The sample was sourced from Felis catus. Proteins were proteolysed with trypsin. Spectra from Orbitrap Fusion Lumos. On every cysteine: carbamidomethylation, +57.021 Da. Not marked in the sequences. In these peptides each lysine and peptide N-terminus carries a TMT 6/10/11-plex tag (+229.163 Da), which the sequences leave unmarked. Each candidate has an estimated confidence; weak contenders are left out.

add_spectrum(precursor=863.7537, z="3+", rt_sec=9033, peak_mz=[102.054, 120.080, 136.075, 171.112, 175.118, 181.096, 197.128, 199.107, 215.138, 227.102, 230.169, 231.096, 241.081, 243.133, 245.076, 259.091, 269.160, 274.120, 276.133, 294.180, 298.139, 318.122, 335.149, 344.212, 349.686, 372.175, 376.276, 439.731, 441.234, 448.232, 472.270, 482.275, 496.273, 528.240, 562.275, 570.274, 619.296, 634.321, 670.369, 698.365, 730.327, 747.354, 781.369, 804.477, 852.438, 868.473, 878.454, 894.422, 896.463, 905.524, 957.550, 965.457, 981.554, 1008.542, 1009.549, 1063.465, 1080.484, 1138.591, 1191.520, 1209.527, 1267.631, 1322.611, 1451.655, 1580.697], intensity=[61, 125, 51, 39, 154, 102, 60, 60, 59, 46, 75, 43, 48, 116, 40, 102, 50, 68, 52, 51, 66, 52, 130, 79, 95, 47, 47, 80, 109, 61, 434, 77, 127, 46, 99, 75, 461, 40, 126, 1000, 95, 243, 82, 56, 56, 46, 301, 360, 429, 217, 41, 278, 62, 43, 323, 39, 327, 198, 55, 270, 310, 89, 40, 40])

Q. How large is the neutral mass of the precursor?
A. By the relation M = (m/z − 1.00728) × 3, M is 2588.239 Da.

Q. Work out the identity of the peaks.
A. y1 +R 175.118, y2 +C 335.149, y3 +L 448.232, y4 +N 562.275, y5 +G 619.296, y6 +Q 747.354, y7 +F 894.422, y8 +A 965.457, y9 +D 1080.484, y10 +E 1209.527, y11 +I 1322.611, y12 +E 1451.655, y13 +E 1580.697, b1 +N 344.212, b2 +Q 472.270, b4 +PE 698.365, b6 +PT 896.463, b7 +I 1009.549, b8 +E 1138.591, b9 +E 1267.631, y2-17 318.122, y6-17 730.327, y9-17 1063.465, y10-18 1191.520, b6-18 878.454, a4 670.369, a6 868.473, a7 981.554, int(PT-28) 171.112, int(PT-18) 181.096, int(TI-18) 197.128, int(PT) 199.107, int(TI) 215.138, int(PE) 227.102, int(EE-28) 231.096, int(EE-18) 241.081, int(IE) 243.133, int(ED) 245.076, int(EE) 259.091, int(LC) 274.120, int(FQ) 276.133, int(IEE) 372.175, int(EPTI) 441.234, int(PTIEE) 570.274, E immonium 102.054, F immonium 120.080, cleaved tag 230.169

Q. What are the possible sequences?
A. NQPEPTIEEIEDAFQGNLCR (confidence 99%)

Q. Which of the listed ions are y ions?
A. y1, y2, y3, y4, y5, y6, y7, y8, y9, y10, y11, y12 and y13.